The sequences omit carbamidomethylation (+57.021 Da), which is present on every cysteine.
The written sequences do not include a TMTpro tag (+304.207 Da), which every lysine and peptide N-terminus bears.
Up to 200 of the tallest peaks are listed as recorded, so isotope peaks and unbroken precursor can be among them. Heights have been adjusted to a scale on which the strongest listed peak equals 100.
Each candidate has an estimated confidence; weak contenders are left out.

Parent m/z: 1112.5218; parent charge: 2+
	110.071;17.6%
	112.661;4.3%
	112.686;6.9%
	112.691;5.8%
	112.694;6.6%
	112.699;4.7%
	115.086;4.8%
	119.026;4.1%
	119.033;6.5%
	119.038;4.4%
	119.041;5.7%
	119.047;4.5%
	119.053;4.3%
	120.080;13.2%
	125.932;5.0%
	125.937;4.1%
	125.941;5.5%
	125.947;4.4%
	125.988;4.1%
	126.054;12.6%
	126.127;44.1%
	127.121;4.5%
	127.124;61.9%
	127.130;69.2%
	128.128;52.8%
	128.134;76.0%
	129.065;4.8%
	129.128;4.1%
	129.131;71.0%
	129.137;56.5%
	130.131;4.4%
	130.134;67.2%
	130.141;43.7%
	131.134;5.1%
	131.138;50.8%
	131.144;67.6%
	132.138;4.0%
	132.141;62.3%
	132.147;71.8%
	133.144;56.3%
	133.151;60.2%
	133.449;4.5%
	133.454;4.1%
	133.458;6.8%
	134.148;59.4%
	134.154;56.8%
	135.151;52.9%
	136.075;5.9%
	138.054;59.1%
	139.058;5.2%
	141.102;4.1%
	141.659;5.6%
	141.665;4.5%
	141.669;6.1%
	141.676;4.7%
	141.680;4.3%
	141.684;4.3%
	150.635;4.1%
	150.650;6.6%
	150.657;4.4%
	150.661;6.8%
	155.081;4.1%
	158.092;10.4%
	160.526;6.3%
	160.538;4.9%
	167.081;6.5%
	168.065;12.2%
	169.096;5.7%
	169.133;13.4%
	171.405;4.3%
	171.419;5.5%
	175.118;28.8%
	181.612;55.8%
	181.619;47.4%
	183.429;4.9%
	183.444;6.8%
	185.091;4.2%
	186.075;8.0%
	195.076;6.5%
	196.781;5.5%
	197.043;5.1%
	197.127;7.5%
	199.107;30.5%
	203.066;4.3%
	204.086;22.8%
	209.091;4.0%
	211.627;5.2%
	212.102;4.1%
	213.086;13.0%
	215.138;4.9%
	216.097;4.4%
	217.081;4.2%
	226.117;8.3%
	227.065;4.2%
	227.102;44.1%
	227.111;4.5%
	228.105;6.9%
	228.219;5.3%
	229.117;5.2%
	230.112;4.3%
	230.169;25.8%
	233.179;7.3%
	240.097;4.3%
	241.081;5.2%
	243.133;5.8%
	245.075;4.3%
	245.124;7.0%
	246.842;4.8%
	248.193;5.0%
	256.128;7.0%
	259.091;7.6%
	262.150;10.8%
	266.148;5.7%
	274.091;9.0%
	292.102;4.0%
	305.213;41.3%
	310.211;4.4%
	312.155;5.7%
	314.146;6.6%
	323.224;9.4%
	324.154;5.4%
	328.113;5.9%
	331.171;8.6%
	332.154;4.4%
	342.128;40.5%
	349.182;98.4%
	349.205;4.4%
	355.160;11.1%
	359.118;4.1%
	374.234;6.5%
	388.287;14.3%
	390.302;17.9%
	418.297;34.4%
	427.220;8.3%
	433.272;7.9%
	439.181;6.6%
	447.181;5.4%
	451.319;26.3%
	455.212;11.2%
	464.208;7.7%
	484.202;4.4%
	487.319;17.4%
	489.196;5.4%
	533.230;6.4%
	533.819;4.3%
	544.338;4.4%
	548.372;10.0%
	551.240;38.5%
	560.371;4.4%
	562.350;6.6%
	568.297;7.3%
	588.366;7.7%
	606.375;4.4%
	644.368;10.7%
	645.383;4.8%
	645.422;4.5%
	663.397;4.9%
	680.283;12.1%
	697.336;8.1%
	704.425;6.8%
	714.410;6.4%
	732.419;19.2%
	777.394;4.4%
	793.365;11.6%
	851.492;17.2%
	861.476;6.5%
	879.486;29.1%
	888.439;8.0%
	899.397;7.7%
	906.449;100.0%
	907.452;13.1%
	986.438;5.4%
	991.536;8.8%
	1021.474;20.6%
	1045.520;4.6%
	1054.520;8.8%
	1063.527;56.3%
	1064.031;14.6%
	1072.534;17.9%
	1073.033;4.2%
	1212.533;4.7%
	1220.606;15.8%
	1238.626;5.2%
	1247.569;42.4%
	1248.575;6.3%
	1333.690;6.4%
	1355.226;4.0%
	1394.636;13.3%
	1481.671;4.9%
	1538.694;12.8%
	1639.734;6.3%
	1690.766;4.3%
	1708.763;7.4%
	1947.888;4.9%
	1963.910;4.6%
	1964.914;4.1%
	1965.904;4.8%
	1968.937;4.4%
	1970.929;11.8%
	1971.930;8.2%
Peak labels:
906.449  y8
349.182  y3
128.134  reporter ion
132.147  reporter ion
129.131  reporter ion
127.130  reporter ion
131.144  reporter ion
130.134  reporter ion
132.141  reporter ion
127.124  reporter ion
133.151  reporter ion
134.148  reporter ion
134.154  reporter ion
129.137  reporter ion
133.144  reporter ion
1063.527  precursor-H3PO4 2+
135.151  reporter ion
128.128  reporter ion
131.138  reporter ion
126.127  reporter ion
227.102  internal PE
130.141  reporter ion
1247.569  y11
305.213  cleaved tag
342.128  internal PED
551.240  y5
418.297  b1
199.107  internal PE-CO
879.486  b6-H3PO4
175.118  y1
1021.474  y9
732.419  b5-H3PO4
390.302  a1
487.319  b2-H3PO4
1220.606  b9-H3PO4
1064.031  precursor-H3PO4 2+ M+1
1394.636  y12
120.080  imm. F
907.452  y8 M+1
1538.694  y14
680.283  y6
793.365  y7
455.212  internal PEDL
262.150  y2
158.092  y1-NH3
331.171  y3-H2O
697.336  internal PEDLLE
888.439  y8-H2O
464.208  y4
588.366  b3-H3PO4
1708.763  y16-H3PO4
568.297  internal PEDLL
245.124  y2-NH3
228.105  internal PE M+1
533.230  y5-H2O
1333.690  b10-H3PO4
1639.734  y15
1248.575  y11 M+1
243.133  internal LE
447.181  y4-NH3
489.196  internal FPED
229.117  internal DL
131.134  reporter ion
215.138  internal LE-CO
1481.671  y13
645.383  b4-H3PO4
127.121  reporter ion
332.154  y3-NH3
130.131  reporter ion
203.066  internal SD
245.075  internal ED
217.081  internal ES
227.065  internal ED-H2O
129.128  reporter ion
209.091  internal PE-H2O
132.138  reporter ion
Putative peptide: LS(ph)TGSFPEDLLESDSSR (95%)
PTMs: phosphorylation on S2
Chemical formula: C85[13C]7H148N21[15N]2O38P
Intensity explained: 68%
Backbone bonds with an ion: 15 of 16
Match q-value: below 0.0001
Protein: Rho guanine nucleotide exchange factor 11 (ARHGEF11, O15085)
Residues: 588-604
Residues the ladder does not order: P7-E8

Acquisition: The sample under study is from Homo sapiens. enzyme=trypsin. Tandem mass spectra were obtained on Orbitrap Eclipse by means of HCD fragmentation.